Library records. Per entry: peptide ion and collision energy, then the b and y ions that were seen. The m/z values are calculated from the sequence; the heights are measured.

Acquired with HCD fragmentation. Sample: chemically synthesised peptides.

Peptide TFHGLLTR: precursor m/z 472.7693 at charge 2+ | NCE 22
175.119	1	y1
249.123	6	b2
276.167	1	y2
348.711	100	y6++
386.182	17	b3
389.251	3	y3
422.245	7	y7++
443.204	2	b4
502.335	3	y4
556.288	2	b5
559.356	31	y5
669.372	1	b6
696.415	21	y6
770.420	1	b7

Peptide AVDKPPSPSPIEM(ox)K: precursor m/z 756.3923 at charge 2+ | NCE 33
147.113	5	y1
171.113	17	b2
286.140	17	b3
294.148	19	y2
409.210	2	y7++
414.235	10	b4
423.191	6	y3
452.726	1	y8++
501.252	4	y9++
511.287	15	b5
536.275	1	y4
549.779	50	y10++
609.822	1	b12++
613.826	10	y11++
633.328	16	y5
671.340	5	y12++
695.372	3	b7
720.360	2	y6
720.874	1	y13++
817.412	17	y7
879.457	5	b9
904.444	8	y8
1001.497	26	y9
1089.594	3	b11
1098.550	100	y10
1218.636	5	b12
1226.645	1	y11
1341.672	3	y12
1365.672	1	b13

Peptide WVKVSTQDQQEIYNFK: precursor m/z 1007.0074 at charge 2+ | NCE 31
147.113	6	y1
286.155	57	b2
294.181	36	y2
408.224	47	y3
414.250	10	b3
513.318	80	b4
571.287	72	y4
684.372	25	y5
864.434	100	y14++
913.968	10	y15++
1069.531	13	y8
1184.558	24	y9
1312.617	9	y10
1413.664	16	y11
1500.697	54	y12
1599.765	11	y13

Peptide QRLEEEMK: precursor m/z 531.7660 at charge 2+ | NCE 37
147.113	100	y1
278.153	21	y2
285.167	3	b2
527.294	13	b4
656.336	31	b5
778.365	4	y6
785.379	72	b6
916.419	17	b7

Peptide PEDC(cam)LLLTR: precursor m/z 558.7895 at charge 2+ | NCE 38
175.119	36	y1
227.103	43	b2
276.167	21	y2
342.130	39	b3
389.251	31	y3
502.160	10	b4
502.335	44	y4
615.244	5	b5
615.419	27	y5
728.328	2	b6
775.449	58	y6
890.476	100	y7
1019.519	90	y8

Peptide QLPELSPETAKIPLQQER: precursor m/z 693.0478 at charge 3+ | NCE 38
175.119	9	y1
242.150	8	b2
339.203	2	b3
385.711	5	y6++
432.220	4	y3
560.279	6	y4
673.363	5	y5
705.391	8	y12++
748.907	7	y13++
770.416	100	y6
805.449	2	y14++
883.500	23	y7
918.497	5	y16++
1011.595	14	y8
1082.632	12	y9
1183.679	9	y10
1312.722	2	y11
1409.775	16	y12
1496.807	2	y13

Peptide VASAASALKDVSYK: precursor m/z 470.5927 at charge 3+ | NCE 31
147.113	21	y1
171.113	42	b2
199.108	2	y3++
258.145	3	b3
310.176	10	y2
397.208	10	y3
462.263	5	y8++
496.277	18	y4
505.779	19	y9++
541.298	33	y10++
576.817	22	y11++
611.304	20	y5
620.333	100	y12++
632.333	3	b13++
655.851	76	y13++
739.398	16	y6
852.483	15	y7
923.520	11	y8
1010.552	18	y9
1081.589	9	y10
1152.626	2	y11

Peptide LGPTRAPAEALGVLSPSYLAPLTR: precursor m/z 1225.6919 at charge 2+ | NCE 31
175.119	37	y1
276.167	5	y2
486.303	21	y4
525.314	24	b5
557.341	8	y5
596.352	13	b6
670.425	5	y6
893.484	27	b9
1017.573	11	y9
1104.605	8	y10
1134.627	3	b12
1217.689	100	y11
1233.695	5	b13
1373.779	7	y13
1433.811	4	b15
1855.032	5	y18

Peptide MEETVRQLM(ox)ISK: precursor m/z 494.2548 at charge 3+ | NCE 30
147.113	14	y1
234.145	22	y2
261.090	19	b2
347.229	7	y3
390.133	1	b3
446.258	4	y7++
495.792	4	y8++
546.316	18	y9++
567.768	1	b9++
607.348	2	y5
610.837	78	y10++
675.358	100	y11++
735.407	2	y6
891.508	1	y7
1134.528	1	b9

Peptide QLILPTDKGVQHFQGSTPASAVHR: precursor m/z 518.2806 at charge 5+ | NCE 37
156.593	8	y2++
175.119	43	y1
206.127	8	y3++
241.645	7	y4++
242.150	13	b2
285.161	11	y5++
312.178	43	y2
320.680	1	y6++
355.234	7	b3
369.206	25	y7++
411.246	48	y3
419.730	1	y8++
468.318	1	b4
482.283	39	y4
491.757	5	y10++
493.277	1	b13+++
555.786	2	y11++
560.285	1	y16+++
569.315	100	y5
640.353	39	y6
726.383	5	b21+++
737.405	32	y7
739.412	4	b13++
838.453	2	y8
839.924	1	y16++
982.506	5	y10
1110.565	3	y11
1257.633	1	y12

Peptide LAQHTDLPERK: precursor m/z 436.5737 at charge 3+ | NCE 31
147.113	7	y1
185.128	15	b2
265.158	45	y4++
303.214	7	y2
313.187	3	b3
321.700	20	y5++
333.664	12	b6++
429.738	3	y7++
432.257	11	y3
450.246	4	b4
498.267	48	y8++
529.309	100	y4
562.296	9	y9++
581.304	4	b10++
597.815	90	y10++
642.393	23	y5
666.321	40	b6
757.420	16	y6
779.405	4	b7
858.468	26	y7
995.527	9	y8